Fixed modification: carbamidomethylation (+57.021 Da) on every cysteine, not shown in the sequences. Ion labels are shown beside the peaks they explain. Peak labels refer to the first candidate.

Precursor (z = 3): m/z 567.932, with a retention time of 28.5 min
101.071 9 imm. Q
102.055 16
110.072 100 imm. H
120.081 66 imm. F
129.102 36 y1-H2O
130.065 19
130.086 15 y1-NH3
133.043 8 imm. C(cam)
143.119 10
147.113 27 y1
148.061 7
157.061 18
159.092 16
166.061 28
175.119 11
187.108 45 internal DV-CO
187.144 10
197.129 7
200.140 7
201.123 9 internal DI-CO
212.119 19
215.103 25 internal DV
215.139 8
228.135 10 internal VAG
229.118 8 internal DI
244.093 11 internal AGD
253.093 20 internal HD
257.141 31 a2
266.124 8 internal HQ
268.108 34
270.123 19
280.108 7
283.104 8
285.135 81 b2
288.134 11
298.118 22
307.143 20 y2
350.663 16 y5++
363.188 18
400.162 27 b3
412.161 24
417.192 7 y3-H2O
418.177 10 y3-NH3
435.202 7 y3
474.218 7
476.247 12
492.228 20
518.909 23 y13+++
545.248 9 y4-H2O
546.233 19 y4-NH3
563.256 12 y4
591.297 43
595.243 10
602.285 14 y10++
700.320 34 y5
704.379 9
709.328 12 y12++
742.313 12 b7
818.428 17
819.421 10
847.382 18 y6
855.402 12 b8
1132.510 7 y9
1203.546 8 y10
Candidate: FHDVAGDIFHQQCK, almost certain, 99%
PTMs: only the fixed ones; Share of listed intensity explained: 63%; Protein: Glucose-6-phosphate 1-dehydrogenase (G6PD, P11413); Species: Homo sapiens; Precursor neutral mass: 1700.774 Da

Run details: Derived from Homo sapiens. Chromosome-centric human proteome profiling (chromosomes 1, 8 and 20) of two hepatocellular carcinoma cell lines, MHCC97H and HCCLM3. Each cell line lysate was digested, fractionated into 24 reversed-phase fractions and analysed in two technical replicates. Sample conditions: run type: fraction series; strain: MHCC97H; material: cells; health: hepatocellular carcinoma; method: Q Exactive, data-dependent LC-MS/MS. Tandem mass spectra were obtained by HCD.